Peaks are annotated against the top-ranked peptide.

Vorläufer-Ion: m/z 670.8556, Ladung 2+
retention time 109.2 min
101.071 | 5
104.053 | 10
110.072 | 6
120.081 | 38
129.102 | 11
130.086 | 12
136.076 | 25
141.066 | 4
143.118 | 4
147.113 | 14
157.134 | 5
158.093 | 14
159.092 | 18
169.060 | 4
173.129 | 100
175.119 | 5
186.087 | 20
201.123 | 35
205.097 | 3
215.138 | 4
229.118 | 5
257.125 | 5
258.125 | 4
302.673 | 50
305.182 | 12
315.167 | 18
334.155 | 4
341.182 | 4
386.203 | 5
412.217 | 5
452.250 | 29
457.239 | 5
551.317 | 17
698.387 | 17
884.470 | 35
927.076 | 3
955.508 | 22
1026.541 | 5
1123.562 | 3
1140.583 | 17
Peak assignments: 147.11 [y1] | 305.18 [y3] | 452.25 [y4] | 551.32 [y5] | 698.39 [y6] | 884.47 [y7] | 955.51 [y8] | 1026.54 [y9] | 1140.58 [y10] | 201.12 [b2] | 315.17 [b3] | 386.20 [b4] | 457.24 [b5] | 129.10 [y1-H2O] | 130.09 [y1-NH3] | 341.18 [y6-NH3++] | 1123.56 [y10-NH3] | 173.13 [a2] | 158.09 [int. NA-CO] | 186.09 [int. NA] | 205.10 [int. FG] | 257.13 [int. NAA] | 258.13 [int. AW] | 334.16 [int. WF] | 120.08 [imm. F] | 159.09 [imm. W]
Likeliest peptide: SLNAAWFVFGTK [secure]
PTMs: none
Elemental formula: C65H93N15O16
Share of listed intensity explained: 78%
Residues whose order the peaks leave open: S1-L2, G10-T11

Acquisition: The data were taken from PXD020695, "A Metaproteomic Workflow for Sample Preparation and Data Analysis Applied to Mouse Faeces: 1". Recorded for this sample: organism: mouse gut metagenome; material: faeces. The digest was prepared with trypsin. Note that the data were acquired on Q Exactive HF with HCD fragmentation.